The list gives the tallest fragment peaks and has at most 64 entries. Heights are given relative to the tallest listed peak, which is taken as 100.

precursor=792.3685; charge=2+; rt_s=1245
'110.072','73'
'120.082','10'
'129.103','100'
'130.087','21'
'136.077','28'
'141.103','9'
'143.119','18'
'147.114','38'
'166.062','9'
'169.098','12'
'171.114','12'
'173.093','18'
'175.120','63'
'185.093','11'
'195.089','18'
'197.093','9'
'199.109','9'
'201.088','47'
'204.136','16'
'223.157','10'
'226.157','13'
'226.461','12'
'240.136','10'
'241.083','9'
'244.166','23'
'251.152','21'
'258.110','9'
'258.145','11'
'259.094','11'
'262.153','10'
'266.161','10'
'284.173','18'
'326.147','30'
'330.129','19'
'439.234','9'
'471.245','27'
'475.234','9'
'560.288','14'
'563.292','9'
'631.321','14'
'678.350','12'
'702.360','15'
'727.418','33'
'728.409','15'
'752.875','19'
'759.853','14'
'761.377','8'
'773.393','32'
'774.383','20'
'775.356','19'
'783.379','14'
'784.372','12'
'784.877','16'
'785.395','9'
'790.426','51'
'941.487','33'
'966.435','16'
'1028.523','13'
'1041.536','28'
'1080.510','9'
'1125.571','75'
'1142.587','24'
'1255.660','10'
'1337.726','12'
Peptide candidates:
#1 AEEEPSPAAAAAEGQR, 0.99
Molecular formula: C64H102N20O27
Theoretical neutral mass: 1582.7223 Da
Mass error: +0.1 ppm
Matched intensity: 31%
Cleavages seen: 10 of 15
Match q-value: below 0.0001
Order not shown by the fragments: A1-E2, P7-A8, A12-Q15
Fragment annotation:
- 1125.571: y12+
- 175.120: y1+
- 201.088: b2+
- 941.487: y10+
- 773.393: y8+
- 471.245: y10++
- 330.129: b3+
- 173.093: a2+
- 702.360: y7+
- 783.379: p-H2O++
- 631.321: y6+
- 560.288: y5+
- 1028.523: y11+
- 240.136: PAA internal
- 258.110: AEG internal
- 563.292: y12++

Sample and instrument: The protease here was trypsin. Spectra were acquired by HCD fragmentation.